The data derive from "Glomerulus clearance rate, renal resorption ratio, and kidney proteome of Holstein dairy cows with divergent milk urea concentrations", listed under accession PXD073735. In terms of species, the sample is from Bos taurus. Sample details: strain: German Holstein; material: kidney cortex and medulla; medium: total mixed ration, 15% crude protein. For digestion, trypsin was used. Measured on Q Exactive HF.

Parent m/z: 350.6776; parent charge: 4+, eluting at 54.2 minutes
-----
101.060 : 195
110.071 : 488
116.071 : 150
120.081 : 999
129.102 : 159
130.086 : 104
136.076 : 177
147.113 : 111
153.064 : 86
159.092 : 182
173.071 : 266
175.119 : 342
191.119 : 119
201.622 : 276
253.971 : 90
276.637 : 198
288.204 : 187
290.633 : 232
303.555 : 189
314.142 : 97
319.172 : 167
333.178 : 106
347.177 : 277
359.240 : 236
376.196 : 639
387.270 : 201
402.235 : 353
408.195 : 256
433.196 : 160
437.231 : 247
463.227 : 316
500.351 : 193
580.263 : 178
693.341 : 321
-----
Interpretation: HSHAFLPFSGGSR (very high)
Theoretical neutral mass: 1398.6793 Da
Error: +1.4 ppm
Cleavages seen: 7 of 12
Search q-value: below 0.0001
Observed mass: 1398.681 Da
Peak identities: H immonium = 110.071 | F immonium = 120.081 | y1 = 175.119 | b5++ = 290.633 | y3 = 319.172 | b6++ = 347.177 | y4 = 376.196 | b4 = 433.196 | y5 = 463.227 | b5 = 580.263 | b6 = 693.341